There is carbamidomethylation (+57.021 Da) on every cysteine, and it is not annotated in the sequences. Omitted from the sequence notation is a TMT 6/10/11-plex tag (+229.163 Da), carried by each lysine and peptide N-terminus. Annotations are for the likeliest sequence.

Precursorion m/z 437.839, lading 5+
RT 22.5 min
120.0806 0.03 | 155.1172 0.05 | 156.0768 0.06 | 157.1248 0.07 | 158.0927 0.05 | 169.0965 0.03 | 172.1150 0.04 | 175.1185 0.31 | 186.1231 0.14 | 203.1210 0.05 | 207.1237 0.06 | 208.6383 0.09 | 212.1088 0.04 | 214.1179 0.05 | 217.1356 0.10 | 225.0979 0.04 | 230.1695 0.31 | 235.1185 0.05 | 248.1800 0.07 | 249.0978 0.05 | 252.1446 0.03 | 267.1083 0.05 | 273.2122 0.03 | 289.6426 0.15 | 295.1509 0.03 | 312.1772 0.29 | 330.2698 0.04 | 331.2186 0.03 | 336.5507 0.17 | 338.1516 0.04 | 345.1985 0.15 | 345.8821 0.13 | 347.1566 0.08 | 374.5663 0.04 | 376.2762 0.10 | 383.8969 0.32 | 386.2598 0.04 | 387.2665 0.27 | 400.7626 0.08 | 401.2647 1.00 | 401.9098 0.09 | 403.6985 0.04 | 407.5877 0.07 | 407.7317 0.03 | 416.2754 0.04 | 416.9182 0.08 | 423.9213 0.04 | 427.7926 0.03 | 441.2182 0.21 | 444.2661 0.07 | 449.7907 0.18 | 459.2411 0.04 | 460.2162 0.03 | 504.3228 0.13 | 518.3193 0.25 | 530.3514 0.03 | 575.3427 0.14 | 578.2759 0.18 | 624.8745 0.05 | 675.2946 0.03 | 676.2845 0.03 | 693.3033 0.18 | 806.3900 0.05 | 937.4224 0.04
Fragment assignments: b3(2+) 401.2647, b6(3+) 383.8969, y1 175.1185, whole tag 230.1695, y2 312.1772, b5(2+) 518.3193, y3 441.2182, b4(2+) 449.7907, y5 693.3033, y4 578.2759, b1 345.1985, y4(2+) 289.6426, int. NV-CO 186.1231, b6(2+) 575.3427, b5(3+) 345.8821, b7(3+) 416.9182, y5(2+) 347.1566, b2 444.2661, int. PH-CO 207.1237, int. HE-H2O 249.0978, y1-NH3 158.0927, int. NV 214.1179, b7(2+) 624.8745, y6 806.3900, int. HE 267.1083, int. PH 235.1185, y3-H2O(2+) 212.1088, a2 416.2754, y7 937.4224, y5-H2O(2+) 338.1516, y6(2+) 403.6985, y7-H2O(2+) 460.2162, y5-H2O 675.2946, y2-NH3 295.1509, y5-NH3 676.2845
Putative IDs:
1. DVKPHNVMIDHEHR (very high, 99%)
PTMs: only the fixed ones
Theoretical neutral mass: 2184.1628 Da
Share of listed intensity explained: 72%
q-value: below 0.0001

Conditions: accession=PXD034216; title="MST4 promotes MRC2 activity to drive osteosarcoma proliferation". The origin of the sample is Homo sapiens. Recorded for this sample: strain: SaOS-2; material: osteosarcoma cells; tmt mix: MST4 overexpression and empty vector control, three replicates each. Digestion enzyme: trypsin. Setup: Orbitrap Fusion, HCD.